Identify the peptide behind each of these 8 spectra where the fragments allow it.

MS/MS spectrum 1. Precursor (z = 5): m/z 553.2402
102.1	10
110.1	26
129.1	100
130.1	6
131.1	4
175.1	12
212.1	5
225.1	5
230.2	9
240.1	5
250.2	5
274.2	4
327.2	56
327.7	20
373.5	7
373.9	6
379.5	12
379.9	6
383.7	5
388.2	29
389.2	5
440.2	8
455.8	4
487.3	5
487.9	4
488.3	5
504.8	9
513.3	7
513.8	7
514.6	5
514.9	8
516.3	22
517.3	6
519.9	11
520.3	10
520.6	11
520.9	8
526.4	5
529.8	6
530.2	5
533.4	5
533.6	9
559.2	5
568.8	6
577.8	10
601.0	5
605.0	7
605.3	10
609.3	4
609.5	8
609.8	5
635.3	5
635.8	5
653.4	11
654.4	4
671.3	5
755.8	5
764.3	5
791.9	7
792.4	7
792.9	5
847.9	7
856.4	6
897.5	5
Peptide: no peptide assigned

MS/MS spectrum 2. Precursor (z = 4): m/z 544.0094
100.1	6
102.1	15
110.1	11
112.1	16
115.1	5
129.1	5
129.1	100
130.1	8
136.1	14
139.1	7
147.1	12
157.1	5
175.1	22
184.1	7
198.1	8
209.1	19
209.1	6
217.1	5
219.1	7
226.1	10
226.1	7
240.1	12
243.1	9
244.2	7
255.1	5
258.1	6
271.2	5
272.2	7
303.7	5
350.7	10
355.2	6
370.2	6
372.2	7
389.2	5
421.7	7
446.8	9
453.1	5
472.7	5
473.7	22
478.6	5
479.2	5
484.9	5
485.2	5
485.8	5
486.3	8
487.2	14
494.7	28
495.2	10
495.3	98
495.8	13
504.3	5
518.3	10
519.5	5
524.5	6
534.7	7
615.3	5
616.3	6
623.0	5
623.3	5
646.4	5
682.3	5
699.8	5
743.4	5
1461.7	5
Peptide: none found

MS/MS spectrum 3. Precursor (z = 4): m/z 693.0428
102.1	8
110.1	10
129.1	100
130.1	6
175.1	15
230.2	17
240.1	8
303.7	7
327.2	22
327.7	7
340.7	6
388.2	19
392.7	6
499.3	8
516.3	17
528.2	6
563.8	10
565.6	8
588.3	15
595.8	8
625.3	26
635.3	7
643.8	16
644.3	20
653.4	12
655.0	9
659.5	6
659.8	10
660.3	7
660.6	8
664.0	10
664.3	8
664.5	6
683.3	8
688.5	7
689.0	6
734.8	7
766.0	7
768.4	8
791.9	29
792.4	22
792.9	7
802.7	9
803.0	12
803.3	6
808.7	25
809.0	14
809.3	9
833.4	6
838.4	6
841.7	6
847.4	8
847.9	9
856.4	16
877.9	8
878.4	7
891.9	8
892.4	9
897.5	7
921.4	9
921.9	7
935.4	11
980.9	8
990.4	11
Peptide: RT[+79.9663]PEEAAAGEVNLSSSDS[+79.9663]PYHYTK
Assignment confidence: 0.35
Alternatives: RT[+79.9663]PEEAAAGEVNLSSSDSPYHYT[+79.9663]K - 0.15; RT[+79.9663]PEEAAAGEVNLSSS[+79.9663]DSPYHYTK - 0.05; RT[+79.9663]PEEAAAGEVNLSS[+79.9663]SDSPYHYTK - 0.05
Positional isomers that this scan does not fully resolve.
What each peak is, taking the likeliest candidate:
a1 or y1-H2O 129.1
b12-H2O²⁺ 644.3
y2-H2O 230.2
b12²⁺ 653.4
a9 935.4
immonium H 110.1
b2-H3PO4 240.1
b19-H3PO4²⁺ 980.9
a8 878.4

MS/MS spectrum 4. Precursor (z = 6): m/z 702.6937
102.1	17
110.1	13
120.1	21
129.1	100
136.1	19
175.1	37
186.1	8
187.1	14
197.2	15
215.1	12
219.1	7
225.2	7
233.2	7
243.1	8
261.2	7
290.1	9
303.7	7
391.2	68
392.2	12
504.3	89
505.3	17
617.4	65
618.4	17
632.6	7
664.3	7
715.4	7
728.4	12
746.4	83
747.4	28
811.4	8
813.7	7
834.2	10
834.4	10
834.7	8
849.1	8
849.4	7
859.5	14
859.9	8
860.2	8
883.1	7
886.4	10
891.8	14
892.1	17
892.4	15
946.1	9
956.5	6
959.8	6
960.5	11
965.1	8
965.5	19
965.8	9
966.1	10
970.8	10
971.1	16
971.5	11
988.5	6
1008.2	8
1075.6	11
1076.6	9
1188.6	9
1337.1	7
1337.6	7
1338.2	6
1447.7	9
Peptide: none found

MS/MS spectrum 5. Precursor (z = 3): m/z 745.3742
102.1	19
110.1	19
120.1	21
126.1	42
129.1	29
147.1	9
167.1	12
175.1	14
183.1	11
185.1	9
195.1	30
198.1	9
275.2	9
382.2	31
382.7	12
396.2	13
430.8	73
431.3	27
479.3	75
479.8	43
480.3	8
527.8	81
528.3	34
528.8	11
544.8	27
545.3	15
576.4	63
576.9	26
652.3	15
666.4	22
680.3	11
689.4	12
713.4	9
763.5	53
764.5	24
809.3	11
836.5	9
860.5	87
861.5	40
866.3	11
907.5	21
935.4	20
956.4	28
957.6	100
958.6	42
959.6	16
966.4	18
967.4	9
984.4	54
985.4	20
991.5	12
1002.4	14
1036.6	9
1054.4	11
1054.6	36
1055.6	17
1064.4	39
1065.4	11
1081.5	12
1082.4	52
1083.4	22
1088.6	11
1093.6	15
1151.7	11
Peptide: unknown

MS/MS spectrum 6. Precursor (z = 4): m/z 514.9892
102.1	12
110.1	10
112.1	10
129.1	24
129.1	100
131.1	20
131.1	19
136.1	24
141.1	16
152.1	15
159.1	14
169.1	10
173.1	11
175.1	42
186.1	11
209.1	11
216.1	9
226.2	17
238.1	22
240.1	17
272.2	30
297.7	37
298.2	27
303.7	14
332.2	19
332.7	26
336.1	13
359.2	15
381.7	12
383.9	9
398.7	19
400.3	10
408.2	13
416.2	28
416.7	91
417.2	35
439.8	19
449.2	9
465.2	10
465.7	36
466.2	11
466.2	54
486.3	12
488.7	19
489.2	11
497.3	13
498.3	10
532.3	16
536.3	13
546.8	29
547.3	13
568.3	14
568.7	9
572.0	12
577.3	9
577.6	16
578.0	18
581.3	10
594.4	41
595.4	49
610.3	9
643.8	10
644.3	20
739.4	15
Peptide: unknown

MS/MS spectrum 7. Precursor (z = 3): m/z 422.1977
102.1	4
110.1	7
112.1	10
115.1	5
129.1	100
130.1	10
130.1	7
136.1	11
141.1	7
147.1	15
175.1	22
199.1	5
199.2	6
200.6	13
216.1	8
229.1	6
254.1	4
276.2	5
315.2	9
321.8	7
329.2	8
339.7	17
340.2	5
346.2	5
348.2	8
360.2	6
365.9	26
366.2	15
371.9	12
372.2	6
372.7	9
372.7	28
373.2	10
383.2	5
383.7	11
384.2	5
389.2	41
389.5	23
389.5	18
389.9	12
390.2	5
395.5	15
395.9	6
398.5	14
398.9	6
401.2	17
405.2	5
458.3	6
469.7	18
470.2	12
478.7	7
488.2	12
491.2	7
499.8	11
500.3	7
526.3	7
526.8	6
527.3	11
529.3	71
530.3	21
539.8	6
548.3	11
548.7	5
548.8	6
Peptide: unassigned

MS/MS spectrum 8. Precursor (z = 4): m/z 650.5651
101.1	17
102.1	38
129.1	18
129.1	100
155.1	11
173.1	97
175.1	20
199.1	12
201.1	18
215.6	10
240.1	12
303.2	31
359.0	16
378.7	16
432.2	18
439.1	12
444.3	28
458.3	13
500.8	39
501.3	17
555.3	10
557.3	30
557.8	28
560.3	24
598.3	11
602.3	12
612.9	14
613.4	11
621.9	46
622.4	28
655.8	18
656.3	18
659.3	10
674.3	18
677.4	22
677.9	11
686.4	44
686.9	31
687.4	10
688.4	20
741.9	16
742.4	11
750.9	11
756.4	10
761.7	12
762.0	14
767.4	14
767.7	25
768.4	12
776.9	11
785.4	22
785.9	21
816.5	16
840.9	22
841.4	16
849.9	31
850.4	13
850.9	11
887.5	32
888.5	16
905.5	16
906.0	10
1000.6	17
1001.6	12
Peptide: M[+15.9949]T[+79.9663]EESSDVPRELIESIKDVIGR
Assignment confidence: 0.60
Alternatives: M[+15.9949]TEES[+79.9663]SDVPRELIESIKDVIGR - 0.20; M[+15.9949]TEESS[+79.9663]DVPRELIESIKDVIGR - 0.15
Positional isomers that this scan does not fully resolve.
Protein: F-actin-uncapping protein LRRC16A (CARMIL1, Q5VZK9)
What each peak is, taking the likeliest candidate:
y3²⁺ 173.1
y11²⁺ 621.9
y12²⁺ 686.4
y8 887.5
y4 444.3
y1 175.1
b5 674.3
y8+i 888.5
b3 or y12³⁺ 458.3

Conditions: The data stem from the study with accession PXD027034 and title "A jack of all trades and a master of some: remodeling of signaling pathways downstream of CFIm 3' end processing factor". Biological source: Homo sapiens. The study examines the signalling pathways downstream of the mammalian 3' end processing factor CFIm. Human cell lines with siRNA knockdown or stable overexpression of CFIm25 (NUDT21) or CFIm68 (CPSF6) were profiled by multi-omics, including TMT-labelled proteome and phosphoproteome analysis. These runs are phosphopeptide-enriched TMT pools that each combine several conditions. For these measurements the instrument was Q Exactive HF. Expect fragment mass errors of up to 0.5 m/z.